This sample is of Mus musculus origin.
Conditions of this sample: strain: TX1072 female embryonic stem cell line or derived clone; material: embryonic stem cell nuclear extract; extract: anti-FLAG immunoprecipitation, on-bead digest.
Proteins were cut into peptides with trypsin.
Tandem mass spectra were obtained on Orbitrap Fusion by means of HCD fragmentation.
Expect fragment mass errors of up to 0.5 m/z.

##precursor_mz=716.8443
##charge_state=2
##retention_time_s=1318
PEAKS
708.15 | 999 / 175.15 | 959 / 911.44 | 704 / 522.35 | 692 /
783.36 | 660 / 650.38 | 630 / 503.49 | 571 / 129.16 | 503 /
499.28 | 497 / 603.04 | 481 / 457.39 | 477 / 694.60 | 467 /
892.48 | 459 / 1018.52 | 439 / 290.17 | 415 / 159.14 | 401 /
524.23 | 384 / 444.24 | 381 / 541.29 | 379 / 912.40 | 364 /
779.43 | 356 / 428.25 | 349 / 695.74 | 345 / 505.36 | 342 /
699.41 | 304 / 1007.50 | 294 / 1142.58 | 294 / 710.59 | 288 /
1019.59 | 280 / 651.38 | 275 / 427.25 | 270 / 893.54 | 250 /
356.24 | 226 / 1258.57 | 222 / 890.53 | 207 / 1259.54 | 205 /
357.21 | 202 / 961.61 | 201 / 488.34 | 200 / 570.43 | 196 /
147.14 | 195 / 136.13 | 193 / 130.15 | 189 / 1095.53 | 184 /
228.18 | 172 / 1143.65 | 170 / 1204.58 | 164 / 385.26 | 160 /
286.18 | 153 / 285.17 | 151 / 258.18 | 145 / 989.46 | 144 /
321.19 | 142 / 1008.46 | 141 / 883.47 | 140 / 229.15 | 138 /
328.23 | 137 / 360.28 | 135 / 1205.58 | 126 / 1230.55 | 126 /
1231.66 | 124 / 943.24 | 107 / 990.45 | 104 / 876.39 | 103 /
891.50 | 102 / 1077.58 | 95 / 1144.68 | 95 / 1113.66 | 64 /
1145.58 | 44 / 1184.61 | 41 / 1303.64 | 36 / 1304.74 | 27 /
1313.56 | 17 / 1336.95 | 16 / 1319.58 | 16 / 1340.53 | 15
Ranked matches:
  [Gln->pyro-Glu]-QASRDLEQPSYR 99%
Calculated mass: 1431.6743 Da | Precursor error: -0.1 ppm | Explained intensity: 43% | Bonds covered: 7 of 11 | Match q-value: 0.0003 | Protein match: Tight junction protein 1 (Tjp1, P39447) | Taxon: Mus musculus | Neutral mass: 1431.674 Da | Order taken from the database: Q1-R4, P9-S10
Ions assigned: 136.13 (Imm-Y), 175.15 (y1), 321.19 (y2-NH3), 522.35 (y4), 524.23 (b5-NH3), 541.29 (b5), 650.38 (y5), 651.38 (y5 isotope), 708.15 (precursor-H2O^2), 779.43 (y6), 783.36 (b7), 883.47 (a8), 892.48 (y7), 893.54 (y7 isotope), 911.44 (b8), 912.40 (b8 isotope), 989.46 (y8-H2O), 1007.50 (y8), 1077.58 (b10-H2O), 1095.53 (b10), 1258.57 (b11), 1259.54 (b11 isotope), 1303.64 (y11-H2O)